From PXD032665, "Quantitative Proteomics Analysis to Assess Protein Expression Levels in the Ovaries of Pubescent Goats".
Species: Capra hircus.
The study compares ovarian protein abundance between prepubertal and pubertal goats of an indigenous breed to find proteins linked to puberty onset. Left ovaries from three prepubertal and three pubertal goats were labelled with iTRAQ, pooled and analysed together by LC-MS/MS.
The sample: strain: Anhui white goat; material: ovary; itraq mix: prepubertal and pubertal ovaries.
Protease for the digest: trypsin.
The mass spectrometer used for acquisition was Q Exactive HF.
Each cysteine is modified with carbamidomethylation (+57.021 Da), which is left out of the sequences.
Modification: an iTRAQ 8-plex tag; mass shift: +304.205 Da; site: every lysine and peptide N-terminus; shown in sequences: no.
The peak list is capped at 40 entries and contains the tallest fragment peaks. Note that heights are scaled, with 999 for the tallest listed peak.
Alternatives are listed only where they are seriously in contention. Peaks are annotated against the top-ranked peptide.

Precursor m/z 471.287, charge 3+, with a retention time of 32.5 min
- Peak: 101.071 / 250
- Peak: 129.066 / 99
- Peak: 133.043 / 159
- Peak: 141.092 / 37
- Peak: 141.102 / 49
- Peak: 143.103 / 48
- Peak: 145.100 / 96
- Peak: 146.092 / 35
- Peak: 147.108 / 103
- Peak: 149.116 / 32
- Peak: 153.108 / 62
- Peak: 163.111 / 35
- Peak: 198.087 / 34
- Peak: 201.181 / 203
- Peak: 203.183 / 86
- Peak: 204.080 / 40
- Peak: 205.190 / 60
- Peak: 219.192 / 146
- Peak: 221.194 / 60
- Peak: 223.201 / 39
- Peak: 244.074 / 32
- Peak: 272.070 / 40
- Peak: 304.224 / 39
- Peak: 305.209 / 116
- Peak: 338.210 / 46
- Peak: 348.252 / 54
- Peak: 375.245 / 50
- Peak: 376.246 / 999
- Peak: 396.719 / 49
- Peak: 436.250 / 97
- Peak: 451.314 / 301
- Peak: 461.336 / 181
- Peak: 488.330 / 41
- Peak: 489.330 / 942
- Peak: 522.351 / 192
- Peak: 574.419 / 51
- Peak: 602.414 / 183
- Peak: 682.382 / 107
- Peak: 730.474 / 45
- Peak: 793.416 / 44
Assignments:
  451.314 y1+
  522.351 y2+
  682.382 y3+
  376.246 b1+
  489.330 b2+
  602.414 b3+
  730.474 b4+
  793.416 y4-NH3+
  348.252 a1+
  461.336 a2+
  574.419 a3+
  101.071 imm. Q
  133.043 imm. C(cam)
  305.209 intact tag
Candidate peptides:
1) ALIQCAK, 0.99
Modified residues: only the fixed ones | Monoisotopic mass: 1410.8478 Da | Intensity explained: 69% | Cleavages seen: 6 of 6 | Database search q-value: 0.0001 | Residues whose order the peaks leave open: none